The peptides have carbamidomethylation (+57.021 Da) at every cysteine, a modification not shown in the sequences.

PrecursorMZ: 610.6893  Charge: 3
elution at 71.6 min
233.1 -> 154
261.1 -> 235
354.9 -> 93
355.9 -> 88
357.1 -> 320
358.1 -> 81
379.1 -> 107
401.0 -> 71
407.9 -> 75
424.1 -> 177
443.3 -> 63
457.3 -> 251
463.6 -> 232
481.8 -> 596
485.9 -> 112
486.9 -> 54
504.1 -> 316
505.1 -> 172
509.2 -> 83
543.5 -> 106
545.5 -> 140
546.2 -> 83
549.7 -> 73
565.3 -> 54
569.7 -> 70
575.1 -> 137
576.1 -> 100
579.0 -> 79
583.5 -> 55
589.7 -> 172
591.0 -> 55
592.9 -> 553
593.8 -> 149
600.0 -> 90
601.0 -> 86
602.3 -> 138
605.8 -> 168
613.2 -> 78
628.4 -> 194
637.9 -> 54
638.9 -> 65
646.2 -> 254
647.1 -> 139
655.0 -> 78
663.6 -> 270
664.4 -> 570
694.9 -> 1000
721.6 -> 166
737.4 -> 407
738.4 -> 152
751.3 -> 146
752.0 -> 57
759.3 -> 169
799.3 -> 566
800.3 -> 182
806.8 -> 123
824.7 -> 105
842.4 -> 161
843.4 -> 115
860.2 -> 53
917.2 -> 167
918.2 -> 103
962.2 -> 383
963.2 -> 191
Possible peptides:
* SKVPGIFAIGDVAAFPLK | 60%
* TKVPGIFAVGDVAAFPLK | 30%
Different peptides fit this precursor.
Measured neutral mass: 1829.046 Da
Matched peaks (first sequence): 357.1: y3, 358.1: y3 iso1, 457.3: b9 2+, 485.9: b10 2+, 504.1: y4, 543.5: b11 2+, 575.1: y5, 592.9: b12 2+, 628.4: b13 2+, 646.2: y6, 647.1: y6 iso1, 664.4: b14 2+, 737.4: b15 2+, 842.4: b17 2+, 860.2: y8, 917.2: y9, 918.2: y9 iso1

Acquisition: enzyme=trypsin. The technique used to fragment the peptides was CID. Fragment masses are of low resolution, good to about 0.5 m/z.